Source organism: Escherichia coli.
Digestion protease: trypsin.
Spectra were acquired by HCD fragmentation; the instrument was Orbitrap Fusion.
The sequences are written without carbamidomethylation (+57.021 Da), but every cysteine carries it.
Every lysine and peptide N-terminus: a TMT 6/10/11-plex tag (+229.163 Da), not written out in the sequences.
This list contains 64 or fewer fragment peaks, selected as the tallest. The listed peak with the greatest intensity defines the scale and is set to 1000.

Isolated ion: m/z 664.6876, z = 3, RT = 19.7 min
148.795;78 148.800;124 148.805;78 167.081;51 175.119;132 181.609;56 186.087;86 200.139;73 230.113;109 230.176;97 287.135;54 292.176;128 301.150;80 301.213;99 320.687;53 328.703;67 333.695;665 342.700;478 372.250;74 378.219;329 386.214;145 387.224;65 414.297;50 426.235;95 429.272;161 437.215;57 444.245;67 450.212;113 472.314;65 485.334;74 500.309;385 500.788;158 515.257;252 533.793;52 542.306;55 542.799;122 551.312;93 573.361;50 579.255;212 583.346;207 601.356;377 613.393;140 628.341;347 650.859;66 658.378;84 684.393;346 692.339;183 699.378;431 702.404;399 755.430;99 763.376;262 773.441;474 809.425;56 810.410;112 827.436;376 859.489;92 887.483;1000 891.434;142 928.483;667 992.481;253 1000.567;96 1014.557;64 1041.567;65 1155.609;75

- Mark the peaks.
  m/z 175.119: y1
m/z 186.087: AN internal
m/z 230.113: TQ internal
m/z 287.135: TAN internal
m/z 301.150: TQA internal
m/z 301.213: b1
m/z 372.250: b2
m/z 386.214: y3-CH4SO
m/z 429.272: b3
m/z 437.215: y7-H2O²⁺
m/z 450.212: y3
m/z 472.314: a4
m/z 500.309: b4
m/z 515.257: y4-CH4SO
m/z 573.361: a5
m/z 579.255: y4
m/z 583.346: b5-H2O
m/z 601.356: b5
m/z 628.341: y5-CH4SO
m/z 684.393: b6-H2O
m/z 692.339: y5
m/z 699.378: y6-CH4SO
m/z 702.404: b6
m/z 755.430: b7-H2O
m/z 763.376: y6
m/z 773.441: b7
m/z 827.436: y7-CH4SO
m/z 859.489: a8
m/z 887.483: b8
m/z 891.434: y7
m/z 928.483: y8-CH4SO
m/z 992.481: y8
m/z 1000.567: b9
m/z 1041.567: y9-CH4SO

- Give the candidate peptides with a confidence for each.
  #1 AAGATTANITQAIEQM(ox)R - 0.99

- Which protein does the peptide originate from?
  Chaperone protein ClpB (clpB, P63285), residues 128 to 144.

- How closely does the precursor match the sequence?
  Calculated m/z: 664.6842; error: +5.1 ppm.